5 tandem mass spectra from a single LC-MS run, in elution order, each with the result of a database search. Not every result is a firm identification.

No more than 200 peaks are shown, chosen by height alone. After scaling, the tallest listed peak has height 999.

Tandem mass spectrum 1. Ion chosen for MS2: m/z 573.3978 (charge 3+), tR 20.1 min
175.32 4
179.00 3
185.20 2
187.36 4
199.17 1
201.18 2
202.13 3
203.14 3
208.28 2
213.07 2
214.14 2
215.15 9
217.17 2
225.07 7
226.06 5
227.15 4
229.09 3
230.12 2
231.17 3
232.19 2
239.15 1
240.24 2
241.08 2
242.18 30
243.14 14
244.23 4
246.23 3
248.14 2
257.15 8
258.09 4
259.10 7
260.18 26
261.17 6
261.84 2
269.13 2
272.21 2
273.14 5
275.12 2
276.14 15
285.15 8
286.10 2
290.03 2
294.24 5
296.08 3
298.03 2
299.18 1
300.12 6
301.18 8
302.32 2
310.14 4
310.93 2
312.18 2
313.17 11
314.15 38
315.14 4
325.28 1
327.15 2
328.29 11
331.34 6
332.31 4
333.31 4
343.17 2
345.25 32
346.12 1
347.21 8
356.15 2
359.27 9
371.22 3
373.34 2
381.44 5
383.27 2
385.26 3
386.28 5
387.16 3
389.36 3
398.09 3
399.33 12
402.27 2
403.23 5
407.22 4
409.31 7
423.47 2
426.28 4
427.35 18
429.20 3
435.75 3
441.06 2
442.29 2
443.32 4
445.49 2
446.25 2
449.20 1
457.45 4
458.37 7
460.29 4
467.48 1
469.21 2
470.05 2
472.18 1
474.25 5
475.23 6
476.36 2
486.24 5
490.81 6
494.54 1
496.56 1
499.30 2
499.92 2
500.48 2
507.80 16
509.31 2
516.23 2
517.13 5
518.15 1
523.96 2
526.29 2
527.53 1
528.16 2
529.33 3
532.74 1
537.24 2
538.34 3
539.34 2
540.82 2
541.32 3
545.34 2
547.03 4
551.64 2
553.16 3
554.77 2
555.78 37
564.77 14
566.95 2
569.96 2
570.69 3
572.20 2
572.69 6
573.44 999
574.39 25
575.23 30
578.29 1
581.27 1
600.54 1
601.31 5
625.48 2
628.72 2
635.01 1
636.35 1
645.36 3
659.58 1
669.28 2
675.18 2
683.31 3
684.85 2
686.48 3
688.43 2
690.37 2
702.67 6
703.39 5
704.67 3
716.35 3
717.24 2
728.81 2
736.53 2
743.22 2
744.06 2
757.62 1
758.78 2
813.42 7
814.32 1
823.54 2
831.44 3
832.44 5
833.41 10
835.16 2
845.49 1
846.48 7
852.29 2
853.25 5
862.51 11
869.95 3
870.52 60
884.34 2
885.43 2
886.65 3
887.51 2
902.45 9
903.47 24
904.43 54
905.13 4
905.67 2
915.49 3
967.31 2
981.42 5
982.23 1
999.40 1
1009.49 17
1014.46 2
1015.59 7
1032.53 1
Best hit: unknown

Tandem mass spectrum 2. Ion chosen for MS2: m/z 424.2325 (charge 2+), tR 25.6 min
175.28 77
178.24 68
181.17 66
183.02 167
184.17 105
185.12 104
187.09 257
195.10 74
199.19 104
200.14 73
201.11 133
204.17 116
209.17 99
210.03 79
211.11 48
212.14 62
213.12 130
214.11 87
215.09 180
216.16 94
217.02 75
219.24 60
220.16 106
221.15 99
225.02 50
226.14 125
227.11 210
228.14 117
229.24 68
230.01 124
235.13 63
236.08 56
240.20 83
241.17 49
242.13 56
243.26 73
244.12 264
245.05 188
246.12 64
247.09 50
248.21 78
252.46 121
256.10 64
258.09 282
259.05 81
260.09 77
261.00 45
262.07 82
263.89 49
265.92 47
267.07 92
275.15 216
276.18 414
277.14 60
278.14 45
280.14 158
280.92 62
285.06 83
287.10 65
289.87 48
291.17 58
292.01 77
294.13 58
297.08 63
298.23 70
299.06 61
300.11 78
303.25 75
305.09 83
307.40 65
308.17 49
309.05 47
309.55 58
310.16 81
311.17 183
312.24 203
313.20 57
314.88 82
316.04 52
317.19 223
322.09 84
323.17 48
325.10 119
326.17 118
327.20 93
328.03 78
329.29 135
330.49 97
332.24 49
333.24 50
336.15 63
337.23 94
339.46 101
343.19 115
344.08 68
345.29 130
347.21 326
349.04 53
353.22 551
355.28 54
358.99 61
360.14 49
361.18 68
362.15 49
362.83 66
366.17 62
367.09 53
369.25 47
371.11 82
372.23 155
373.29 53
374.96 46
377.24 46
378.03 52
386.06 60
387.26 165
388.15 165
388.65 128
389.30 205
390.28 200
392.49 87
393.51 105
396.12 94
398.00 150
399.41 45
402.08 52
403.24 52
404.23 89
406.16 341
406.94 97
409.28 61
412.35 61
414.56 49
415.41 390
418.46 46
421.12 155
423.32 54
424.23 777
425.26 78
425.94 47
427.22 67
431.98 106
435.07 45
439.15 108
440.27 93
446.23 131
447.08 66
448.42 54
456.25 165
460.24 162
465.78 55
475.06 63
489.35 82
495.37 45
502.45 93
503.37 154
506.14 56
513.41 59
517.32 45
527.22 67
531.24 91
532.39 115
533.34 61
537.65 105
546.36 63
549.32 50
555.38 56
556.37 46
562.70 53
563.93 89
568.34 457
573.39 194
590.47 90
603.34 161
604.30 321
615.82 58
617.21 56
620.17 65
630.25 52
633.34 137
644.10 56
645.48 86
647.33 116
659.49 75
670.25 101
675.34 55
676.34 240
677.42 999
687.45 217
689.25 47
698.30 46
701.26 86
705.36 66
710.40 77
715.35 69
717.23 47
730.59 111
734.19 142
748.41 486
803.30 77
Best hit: no reliable match

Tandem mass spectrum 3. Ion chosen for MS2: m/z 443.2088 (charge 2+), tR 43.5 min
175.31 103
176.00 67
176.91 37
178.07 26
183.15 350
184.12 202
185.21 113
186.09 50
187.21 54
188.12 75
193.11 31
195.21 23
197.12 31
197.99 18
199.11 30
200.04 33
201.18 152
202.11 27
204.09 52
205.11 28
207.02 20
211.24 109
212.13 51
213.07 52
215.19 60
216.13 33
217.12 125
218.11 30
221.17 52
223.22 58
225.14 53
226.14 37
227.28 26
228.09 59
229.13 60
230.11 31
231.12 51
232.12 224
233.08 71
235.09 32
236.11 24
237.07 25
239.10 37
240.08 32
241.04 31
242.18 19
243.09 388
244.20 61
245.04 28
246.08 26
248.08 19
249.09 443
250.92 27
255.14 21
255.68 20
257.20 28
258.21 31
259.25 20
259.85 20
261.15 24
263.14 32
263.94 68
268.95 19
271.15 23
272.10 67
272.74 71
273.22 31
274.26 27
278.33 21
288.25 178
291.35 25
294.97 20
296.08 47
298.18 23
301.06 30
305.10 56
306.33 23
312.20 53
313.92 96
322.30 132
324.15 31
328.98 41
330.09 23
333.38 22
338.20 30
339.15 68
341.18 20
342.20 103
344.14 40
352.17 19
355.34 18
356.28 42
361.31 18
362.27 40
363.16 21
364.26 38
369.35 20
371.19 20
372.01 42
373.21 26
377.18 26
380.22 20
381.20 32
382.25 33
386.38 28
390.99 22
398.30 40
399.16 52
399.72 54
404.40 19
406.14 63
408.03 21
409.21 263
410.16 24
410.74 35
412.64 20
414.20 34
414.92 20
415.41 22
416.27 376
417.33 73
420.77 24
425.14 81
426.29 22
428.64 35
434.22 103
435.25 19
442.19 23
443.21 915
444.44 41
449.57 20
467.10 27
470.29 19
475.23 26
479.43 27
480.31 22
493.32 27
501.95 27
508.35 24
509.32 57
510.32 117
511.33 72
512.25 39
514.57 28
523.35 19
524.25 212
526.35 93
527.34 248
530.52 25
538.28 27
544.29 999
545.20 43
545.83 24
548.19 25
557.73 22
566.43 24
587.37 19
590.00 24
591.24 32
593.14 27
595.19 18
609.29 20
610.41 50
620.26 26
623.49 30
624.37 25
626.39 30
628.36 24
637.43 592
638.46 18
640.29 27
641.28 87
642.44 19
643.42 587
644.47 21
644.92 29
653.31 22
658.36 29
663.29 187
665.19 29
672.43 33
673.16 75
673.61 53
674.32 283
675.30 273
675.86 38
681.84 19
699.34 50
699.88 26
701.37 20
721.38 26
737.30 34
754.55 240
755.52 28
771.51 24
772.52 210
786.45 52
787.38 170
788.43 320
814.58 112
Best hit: unassigned

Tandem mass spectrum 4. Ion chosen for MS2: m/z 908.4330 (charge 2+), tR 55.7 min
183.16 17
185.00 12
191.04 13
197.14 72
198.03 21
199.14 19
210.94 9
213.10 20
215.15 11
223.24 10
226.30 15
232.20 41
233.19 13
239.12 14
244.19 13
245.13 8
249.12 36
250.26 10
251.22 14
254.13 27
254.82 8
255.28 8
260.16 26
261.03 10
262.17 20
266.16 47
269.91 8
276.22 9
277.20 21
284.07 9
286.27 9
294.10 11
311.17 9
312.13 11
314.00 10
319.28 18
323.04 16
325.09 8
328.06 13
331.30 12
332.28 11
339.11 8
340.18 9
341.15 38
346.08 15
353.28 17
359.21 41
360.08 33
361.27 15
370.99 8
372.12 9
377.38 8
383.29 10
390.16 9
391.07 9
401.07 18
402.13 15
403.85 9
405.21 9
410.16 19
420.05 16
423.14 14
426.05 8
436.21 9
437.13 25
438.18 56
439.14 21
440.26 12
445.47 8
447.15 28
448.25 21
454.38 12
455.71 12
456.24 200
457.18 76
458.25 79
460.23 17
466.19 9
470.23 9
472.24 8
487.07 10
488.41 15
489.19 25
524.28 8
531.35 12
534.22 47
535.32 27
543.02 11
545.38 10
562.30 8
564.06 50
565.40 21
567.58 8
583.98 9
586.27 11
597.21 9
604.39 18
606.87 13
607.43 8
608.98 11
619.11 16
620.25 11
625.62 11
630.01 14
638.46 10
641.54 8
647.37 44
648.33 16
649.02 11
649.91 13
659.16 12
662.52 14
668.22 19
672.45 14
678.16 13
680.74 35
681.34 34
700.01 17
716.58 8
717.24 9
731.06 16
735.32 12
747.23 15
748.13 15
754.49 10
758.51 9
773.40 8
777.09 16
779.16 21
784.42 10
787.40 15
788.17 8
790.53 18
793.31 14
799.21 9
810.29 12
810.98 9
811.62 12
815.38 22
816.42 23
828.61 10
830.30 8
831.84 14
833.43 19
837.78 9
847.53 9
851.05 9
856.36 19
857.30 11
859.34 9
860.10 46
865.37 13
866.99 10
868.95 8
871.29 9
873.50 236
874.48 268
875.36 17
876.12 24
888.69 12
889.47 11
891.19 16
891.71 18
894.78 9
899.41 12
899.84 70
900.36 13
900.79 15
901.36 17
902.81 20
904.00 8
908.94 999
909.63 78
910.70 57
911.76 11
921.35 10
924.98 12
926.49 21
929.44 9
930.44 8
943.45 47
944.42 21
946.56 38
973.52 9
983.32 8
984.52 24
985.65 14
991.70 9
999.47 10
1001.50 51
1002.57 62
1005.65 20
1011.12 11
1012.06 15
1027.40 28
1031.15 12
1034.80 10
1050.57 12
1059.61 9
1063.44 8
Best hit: unassigned

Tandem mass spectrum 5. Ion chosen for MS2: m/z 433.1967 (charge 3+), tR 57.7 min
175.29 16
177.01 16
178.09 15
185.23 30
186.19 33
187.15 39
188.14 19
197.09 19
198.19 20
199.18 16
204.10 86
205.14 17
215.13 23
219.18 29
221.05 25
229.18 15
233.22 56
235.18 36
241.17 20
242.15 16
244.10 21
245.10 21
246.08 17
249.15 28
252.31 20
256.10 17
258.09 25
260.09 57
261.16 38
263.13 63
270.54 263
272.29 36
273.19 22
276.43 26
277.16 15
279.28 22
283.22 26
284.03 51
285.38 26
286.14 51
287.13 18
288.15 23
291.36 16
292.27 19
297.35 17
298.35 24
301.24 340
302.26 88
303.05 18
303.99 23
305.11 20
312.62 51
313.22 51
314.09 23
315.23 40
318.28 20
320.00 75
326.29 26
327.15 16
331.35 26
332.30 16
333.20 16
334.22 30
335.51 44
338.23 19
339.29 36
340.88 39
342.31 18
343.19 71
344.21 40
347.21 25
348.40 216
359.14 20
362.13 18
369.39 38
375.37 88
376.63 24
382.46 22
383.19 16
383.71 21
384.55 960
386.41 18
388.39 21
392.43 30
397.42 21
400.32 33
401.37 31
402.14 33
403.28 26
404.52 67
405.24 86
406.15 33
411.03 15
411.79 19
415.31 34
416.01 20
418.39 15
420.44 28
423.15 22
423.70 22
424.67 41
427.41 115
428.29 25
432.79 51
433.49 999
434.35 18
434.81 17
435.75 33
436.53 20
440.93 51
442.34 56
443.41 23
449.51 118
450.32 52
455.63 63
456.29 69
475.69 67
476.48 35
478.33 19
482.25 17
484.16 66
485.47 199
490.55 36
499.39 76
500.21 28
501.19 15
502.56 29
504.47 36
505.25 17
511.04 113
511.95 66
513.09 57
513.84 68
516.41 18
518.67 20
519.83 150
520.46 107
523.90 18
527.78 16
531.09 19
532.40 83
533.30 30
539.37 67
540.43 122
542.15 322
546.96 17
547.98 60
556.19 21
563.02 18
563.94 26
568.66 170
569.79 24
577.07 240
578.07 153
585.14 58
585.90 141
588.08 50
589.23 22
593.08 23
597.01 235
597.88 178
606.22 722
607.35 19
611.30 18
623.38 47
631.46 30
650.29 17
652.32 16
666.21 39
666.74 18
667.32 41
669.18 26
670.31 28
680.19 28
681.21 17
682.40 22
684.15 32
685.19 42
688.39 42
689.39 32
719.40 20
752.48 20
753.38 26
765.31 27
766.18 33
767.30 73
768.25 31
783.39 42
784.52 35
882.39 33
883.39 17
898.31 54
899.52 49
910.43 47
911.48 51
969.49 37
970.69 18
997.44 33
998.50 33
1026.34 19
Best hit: none found

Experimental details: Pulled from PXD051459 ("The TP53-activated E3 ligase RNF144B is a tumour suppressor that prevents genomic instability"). Source organism: Mus musculus. Recorded for this sample: material: oncogene-expressing (E1A, HRas G12V) mouse embryonic fibroblasts; genotype: Rnf144b knockdown (shRNA); medium: DMEM with 10% FBS. Proteolytic enzyme: trypsin. Spectra were recorded on Orbitrap Eclipse using HCD fragmentation. The fragment scans are low resolution (about ±0.5 m/z).